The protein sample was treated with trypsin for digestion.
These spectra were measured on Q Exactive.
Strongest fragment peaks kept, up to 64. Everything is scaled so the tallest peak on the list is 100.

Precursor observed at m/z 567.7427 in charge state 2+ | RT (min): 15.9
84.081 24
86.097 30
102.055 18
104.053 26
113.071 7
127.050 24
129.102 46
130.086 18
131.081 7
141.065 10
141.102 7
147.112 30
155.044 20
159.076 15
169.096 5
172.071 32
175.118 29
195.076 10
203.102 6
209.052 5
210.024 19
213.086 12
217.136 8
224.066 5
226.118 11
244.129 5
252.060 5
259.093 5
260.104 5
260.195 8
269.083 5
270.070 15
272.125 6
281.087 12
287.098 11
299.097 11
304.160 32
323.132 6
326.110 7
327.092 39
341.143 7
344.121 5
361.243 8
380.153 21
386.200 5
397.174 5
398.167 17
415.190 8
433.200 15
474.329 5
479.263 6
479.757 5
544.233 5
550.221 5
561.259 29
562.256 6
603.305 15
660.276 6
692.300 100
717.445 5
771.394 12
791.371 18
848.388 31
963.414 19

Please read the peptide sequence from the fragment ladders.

Precursor record: m/z 567.7427 | charge 2+ | neutral mass 1133.471 Da.

In the y series, reading runs from the C-terminus and begins at water plus a proton (19.018):
y1 175.118: +156.100 = R
y2 304.160: +129.042 = E
y3 433.200: +129.040 = E
y4 561.259: +128.059 = Q
y5 692.300: +131.041 = M
y6 791.371: +99.071 = V
y7 848.388: +57.017 = G
y8 963.414: +115.026 = a mass that would fit D
MH+ exceeds the last y ion by 171.06, corresponding to a gap (could be G + N, in either order)

The b series is read from the N-terminus and starts from a proton (1.007):
b2 172.071: +171.064 = a gap (could be G + N, in either order)
b3 287.098: +115.027 = a mass that would fit D
b4 344.121: +57.023 = G

These steps get as far as {171.064}{115.027}GVMQEER, leaving the gaps open.

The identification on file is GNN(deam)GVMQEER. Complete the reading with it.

171.064: GN, 171.064 by calculation
115.027: N(deam), 115.027 by calculation
The peptide's calculated mass is 1133.477 Da.

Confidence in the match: very strong, 99%
Fragment matches: Imm-E at 102.055, Imm-M at 104.053, b2-NH3+ at 155.044, b2+ at 172.071, y1+ at 175.118, internal-EE at 259.093, internal-MQ at 260.104, b3-H2O+ at 269.083, b3-NH3+ at 270.070, internal-N(deam)GV at 272.125, b3+ at 287.098, y2+ at 304.160, b4-H2O+ at 326.110, b4-NH3+ at 327.092, b4+ at 344.121, y3-H2O+ at 415.190, y3+ at 433.200, y4-NH3+ at 544.233, y4+ at 561.259, y5+ at 692.300, y6+ at 791.371, y7+ at 848.388, y8+ at 963.414